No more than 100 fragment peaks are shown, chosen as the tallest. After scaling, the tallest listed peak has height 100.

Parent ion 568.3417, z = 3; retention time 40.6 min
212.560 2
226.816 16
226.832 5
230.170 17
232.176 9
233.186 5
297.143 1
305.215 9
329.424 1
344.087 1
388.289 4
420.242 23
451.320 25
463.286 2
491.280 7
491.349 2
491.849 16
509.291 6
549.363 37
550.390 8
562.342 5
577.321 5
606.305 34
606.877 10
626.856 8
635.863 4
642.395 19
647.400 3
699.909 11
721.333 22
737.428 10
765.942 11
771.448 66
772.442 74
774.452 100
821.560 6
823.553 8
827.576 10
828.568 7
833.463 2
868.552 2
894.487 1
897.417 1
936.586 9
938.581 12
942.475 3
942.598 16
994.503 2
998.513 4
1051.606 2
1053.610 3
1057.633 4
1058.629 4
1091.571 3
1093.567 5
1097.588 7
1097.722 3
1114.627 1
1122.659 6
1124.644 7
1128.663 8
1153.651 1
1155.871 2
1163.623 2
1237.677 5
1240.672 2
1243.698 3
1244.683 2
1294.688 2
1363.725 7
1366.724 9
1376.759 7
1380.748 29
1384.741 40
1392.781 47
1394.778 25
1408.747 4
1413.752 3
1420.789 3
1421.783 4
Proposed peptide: [TMTpro]-DAN[Deamidated]DK[TMTpro]VK[TMTpro]
Estimated confidence: secure
Bond coverage: 6 of 6
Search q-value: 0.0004
Peak assignments: 549.36 y4^2; 606.31 b3; 451.32 y1; 420.24 b1; 721.33 b4; 642.40 y6^2; 491.85 y3^2; 606.88 y5^2; 305.22 intact tag; 550.39 y2; 626.86 b6^2; 491.28 b2; 562.34 prec-H2O^3; 577.32 b5^2; 1097.72 y4; 463.29 a2

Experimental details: Proteins were digested with trypsin. Analysis was carried out on Orbitrap Fusion Lumos.